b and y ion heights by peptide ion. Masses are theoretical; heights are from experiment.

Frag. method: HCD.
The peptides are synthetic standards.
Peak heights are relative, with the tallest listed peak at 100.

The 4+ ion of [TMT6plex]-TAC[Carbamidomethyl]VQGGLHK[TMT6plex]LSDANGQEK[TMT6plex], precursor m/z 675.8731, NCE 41
331.2179	14	b_1
376.2757	72	y_1
402.2550	31	b_2
504.2903	28	b_10^3
505.3183	67	y_2
562.2856	100	b_3
577.3029	19	b_9^2
609.3380	28	b_13^3
633.3769	27	y_3
661.3541	40	b_4
690.3984	42	y_4
755.9319	10	b_10^2
774.4433	11	y_10^2
789.4127	20	b_5
804.4413	13	y_5
842.9728	15	y_11^2
846.4341	10	b_6
875.4784	22	y_6
903.4556	42	b_7
913.5034	14	b_13^2
956.5363	11	y_14^2
1016.5396	23	b_8

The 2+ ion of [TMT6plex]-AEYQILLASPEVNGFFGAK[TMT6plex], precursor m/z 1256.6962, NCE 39
301.2073	18	b_1
376.2757	33	y_1
430.2499	45	b_2
447.3128	13	y_2
504.3343	40	y_3
593.3132	38	b_3
651.4027	31	y_4
721.3718	100	b_4
798.4711	11	y_5
834.4559	82	b_5
855.4926	21	y_6
947.5400	71	b_6
969.5355	22	y_7
1060.6240	45	b_7
1068.6040	12	y_8
1131.6611	22	b_8
1218.6931	10	b_9
1294.6993	28	y_10
1381.7313	16	y_11
1452.7684	12	y_12
1565.8525	5	y_13
1678.9365	4	y_14

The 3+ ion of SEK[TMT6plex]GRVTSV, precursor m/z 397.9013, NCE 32
118.0863	33	y_1
205.1183	22	y_2
217.0819	11	b_2
394.2348	42	b_5^2
488.3111	100	y_7^2
494.2929	32	b_7^2
537.8089	57	b_8^2
552.8323	14	y_8^2
618.3569	28	y_6

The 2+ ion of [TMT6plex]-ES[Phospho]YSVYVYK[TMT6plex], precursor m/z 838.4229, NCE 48
359.2128	100	b_1
376.2757	54	y_1
539.3391	43	y_2
638.4075	11	y_3
801.4708	9	y_4

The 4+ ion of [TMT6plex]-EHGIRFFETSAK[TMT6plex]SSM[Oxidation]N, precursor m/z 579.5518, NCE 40
133.0608	80	y_1
248.6395	10	b_2^2
280.0962	44	y_2
333.6923	5	b_4^2
359.2128	39	b_1
367.1282	9	y_3
411.7428	29	b_5^2
415.8908	15	b_8^3
485.2770	12	b_6^2
496.2717	21	b_2
553.2932	16	b_3
558.8112	29	b_7^2
621.3490	67	b_12^3
623.3325	100	b_8^2
650.3597	46	b_13^3
666.3773	19	b_4
679.3704	48	b_14^3
717.3724	25	b_10^2
882.4553	9	y_6
931.5199	11	b_12^2

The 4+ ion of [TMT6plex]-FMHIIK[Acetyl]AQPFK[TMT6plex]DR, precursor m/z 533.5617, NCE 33
175.1190	12	y_1
323.1726	49	b_3^2
377.2386	5	b_1
379.7147	18	b_4^2
420.9136	1	y_8^3
436.2567	4	b_5^2
446.2661	12	y_5^2
458.6083	6	y_9^3
496.3029	4	y_10^3
508.2791	35	b_2
510.2954	9	y_6^2
521.3094	11	b_6^2
541.9893	3	y_11^3
545.8140	40	y_7^2
556.8280	5	b_7^2
620.8573	3	b_8^2
630.8668	73	y_8^2
645.3380	54	b_3
653.0427	3	b_12^3
687.4088	100	y_9^2
743.9508	21	y_10^2
758.4221	7	b_4
871.5062	3	b_5
891.5250	4	y_5
1090.6206	2	y_7

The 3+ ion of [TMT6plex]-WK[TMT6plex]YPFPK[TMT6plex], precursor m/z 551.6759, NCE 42
237.1679	3	y_2^2
376.2757	20	y_1
387.2574	32	b_2^2
416.2495	14	b_1
468.7890	30	b_3^2
473.3285	100	y_2
517.3154	3	b_4^2
590.8496	9	b_5^2
619.3891	10	y_6^2
620.3969	9	y_3
717.4497	21	y_4
773.5074	4	b_2
880.5130	6	y_5
936.5707	3	b_3